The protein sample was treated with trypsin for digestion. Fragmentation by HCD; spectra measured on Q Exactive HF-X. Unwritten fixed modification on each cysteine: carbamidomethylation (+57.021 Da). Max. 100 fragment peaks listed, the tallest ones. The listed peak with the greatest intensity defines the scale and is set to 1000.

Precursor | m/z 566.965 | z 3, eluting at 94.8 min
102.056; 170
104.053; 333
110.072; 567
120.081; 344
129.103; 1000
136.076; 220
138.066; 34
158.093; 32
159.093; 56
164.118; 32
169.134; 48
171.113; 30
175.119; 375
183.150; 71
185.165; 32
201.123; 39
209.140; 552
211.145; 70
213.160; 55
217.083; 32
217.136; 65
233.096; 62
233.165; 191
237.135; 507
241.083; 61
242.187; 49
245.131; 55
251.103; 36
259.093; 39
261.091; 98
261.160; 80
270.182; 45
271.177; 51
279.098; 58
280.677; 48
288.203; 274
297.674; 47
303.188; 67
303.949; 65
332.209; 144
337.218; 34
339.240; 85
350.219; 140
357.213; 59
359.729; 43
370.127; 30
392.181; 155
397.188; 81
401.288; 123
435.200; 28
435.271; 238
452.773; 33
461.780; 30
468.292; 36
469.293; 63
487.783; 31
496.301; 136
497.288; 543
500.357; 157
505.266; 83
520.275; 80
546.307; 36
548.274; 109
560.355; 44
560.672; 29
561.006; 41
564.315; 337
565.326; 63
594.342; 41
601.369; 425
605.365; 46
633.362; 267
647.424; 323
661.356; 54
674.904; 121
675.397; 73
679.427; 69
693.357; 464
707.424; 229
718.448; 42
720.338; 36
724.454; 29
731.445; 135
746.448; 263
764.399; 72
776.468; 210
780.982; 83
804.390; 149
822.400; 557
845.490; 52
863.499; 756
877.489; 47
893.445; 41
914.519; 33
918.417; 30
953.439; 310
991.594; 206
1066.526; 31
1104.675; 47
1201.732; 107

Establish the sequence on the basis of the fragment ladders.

In neutral form, the 3+ precursor at m/z 566.965 has a mass of 1697.873 Da.

With water plus a proton (19.018) as the starting point, the y ladder from the C-terminus reads:
y1 175.119: +156.101 = R
y2 288.203: +113.084 = L/I
y3 435.271: +147.068 = F
y4 564.315: +129.044 = E
y5 693.357: +129.042 = E
y6 822.400: +129.043 = E
y7 953.439: +131.039 = M
y8 1066.526: +113.087 = L/I
Subtract the last y ion from the whole peptide (MH+): 632.35 = a gap that this step does not resolve

b series read N-terminus first; origin at a proton (1.007):
b2 242.187: +241.180 = a mass that would fit K + L/I
b3 357.213: +115.026 = D
b4 520.275: +163.062 = Y
b5 633.362: +113.087 = L/I
b6 746.448: +113.086 = L/I
b7 877.489: +131.041 = M

Result: {241.180}DYLLMEEEFLR, incomplete where a mass is shown. I and L are not distinguished.

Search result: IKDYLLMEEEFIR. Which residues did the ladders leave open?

- IK: calculated 241.179, observed 241.180
The whole peptide comes to 1697.870 Da, against 1697.873 measured.

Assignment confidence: near certain, 99%
Peak assignments: 822.400 -> y6, 693.357 -> y5, 175.119 -> y1, 120.081 -> Imm-F, 564.315 -> y4, 104.053 -> Imm-M, 953.439 -> y7, 288.203 -> y2, 633.362 -> b5, 746.448 -> b6, 435.271 -> y3, 136.076 -> Imm-Y, 102.056 -> Imm-E, 392.181 -> int DYL, 804.390 -> y6-H2O, 505.266 -> int DYLL, 520.275 -> b4, 357.213 -> b3, 271.177 -> y2-NH3, 242.187 -> b2, 877.489 -> b7, 605.365 -> a5, 718.448 -> a6, 546.307 -> y4-H2O, 158.093 -> y1-NH3, 1066.526 -> y8